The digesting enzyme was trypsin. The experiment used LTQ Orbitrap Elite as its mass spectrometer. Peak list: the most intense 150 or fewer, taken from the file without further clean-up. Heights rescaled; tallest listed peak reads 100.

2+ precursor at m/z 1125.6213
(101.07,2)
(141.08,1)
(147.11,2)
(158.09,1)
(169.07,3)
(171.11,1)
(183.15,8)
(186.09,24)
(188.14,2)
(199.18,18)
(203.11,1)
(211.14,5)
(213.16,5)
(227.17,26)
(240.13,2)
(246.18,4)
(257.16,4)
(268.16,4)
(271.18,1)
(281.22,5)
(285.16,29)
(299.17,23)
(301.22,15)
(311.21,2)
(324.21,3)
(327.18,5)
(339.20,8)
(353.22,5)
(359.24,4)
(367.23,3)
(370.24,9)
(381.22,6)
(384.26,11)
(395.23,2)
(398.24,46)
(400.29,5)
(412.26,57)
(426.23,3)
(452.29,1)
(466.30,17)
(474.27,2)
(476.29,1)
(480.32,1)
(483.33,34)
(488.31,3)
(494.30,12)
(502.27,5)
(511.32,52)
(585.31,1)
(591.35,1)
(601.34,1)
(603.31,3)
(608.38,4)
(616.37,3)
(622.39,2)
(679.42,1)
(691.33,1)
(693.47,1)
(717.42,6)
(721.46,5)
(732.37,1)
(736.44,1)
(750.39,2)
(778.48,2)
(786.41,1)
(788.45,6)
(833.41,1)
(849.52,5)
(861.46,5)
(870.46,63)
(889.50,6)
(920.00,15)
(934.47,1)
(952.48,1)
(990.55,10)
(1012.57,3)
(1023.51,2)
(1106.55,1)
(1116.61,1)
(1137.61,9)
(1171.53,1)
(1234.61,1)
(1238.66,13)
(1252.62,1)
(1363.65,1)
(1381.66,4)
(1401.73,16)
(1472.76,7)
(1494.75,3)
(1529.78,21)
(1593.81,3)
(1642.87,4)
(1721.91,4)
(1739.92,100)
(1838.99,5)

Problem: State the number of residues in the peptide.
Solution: Number of residues: 21.

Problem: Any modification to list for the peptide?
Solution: No, none to report.

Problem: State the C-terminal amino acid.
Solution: K (lysine).

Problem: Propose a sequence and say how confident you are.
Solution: LIGQVPIGAYTFTTATQEIVK
Match confidence: 99%

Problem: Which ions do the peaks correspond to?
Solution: 147.11 = y1, 246.18 = y2, 488.31 = y4, 616.37 = y5, 717.42 = y6, 788.45 = y7, 889.50 = y8, 990.55 = y9, 1137.61 = y10, 1238.66 = y11, 1401.73 = y12, 1472.76 = y13, 1529.78 = y14, 1642.87 = y15, 1739.92 = y16, 870.46 = y16^2, 1838.99 = y17, 920.00 = y17^2, 227.17 = b2, 412.26 = b4, 511.32 = b5, 608.38 = b6, 721.46 = b7, 778.48 = b8, 849.52 = b9, 1012.57 = b10, 1721.91 = y16-H2O, 861.46 = y16-H2O^2, 395.23 = b4-NH3, 494.30 = b5-NH3, 591.35 = b6-NH3, 199.18 = a2, 384.26 = a4, 483.33 = a5, 693.47 = a7, 1116.61 = precursor-H2O^2, 158.09 = int. GQ-CO, 171.11 = int. IG, 186.09 = int. GQ, 211.14 = int. PI, 213.16 = int. IV, 285.16 = int. GQV, 299.17 = int. IGQ, 339.20 = int. PIGA, 367.23 = int. VPIG, 398.24 = int. IGQV, 502.27 = int. PIGAY, 603.31 = int. PIGAYT, 101.07 = imm. Q